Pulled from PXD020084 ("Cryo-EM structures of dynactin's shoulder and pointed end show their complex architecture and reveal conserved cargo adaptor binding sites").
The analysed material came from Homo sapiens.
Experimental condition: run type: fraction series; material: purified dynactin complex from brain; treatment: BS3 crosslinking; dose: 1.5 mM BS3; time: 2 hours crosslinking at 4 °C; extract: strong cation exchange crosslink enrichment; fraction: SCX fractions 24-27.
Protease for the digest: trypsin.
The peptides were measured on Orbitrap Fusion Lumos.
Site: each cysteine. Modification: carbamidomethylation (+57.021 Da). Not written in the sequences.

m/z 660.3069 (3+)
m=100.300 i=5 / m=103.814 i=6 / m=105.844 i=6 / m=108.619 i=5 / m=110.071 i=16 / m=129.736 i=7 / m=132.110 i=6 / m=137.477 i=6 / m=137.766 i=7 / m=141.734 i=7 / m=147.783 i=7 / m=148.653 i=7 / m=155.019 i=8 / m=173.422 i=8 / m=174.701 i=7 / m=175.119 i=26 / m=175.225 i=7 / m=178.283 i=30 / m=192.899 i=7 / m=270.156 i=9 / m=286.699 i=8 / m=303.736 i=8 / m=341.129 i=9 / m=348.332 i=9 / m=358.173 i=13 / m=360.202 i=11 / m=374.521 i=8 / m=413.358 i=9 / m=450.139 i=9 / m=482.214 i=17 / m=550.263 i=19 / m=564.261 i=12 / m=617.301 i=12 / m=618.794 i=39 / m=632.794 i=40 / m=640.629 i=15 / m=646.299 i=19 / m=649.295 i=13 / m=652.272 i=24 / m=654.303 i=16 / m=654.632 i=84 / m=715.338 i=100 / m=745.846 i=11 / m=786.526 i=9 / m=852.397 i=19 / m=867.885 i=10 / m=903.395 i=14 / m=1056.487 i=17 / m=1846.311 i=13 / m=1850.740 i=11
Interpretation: RRPESCHGFHPEENAR
Match confidence: strong, 90%
Mods: only the fixed ones
Chemical formula: C81H123N31O26S
Theoretical neutral mass: 1977.8976 Da
Cleavages seen: 7 of 15
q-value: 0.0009
Taxon: Homo sapiens
Measured neutral mass: 1977.899 Da
Order not shown by the fragments: R1-E4, S5-H7, G8-F9, P11-E12, N14-A15
Fragment matches: {"715.338": "y6", "654.632": "parent-17^3", "632.794": "b10^2", "175.119": "y1", "852.397": "y7", "1056.487": "y9", "482.214": "b8-17^2", "110.071": "imm H", "654.303": "parent-18^3", "903.395": "y15-17^2", "358.173": "y6^2", "564.261": "b9^2", "360.202": "y3", "745.846": "b12^2", "270.156": "b4^2"}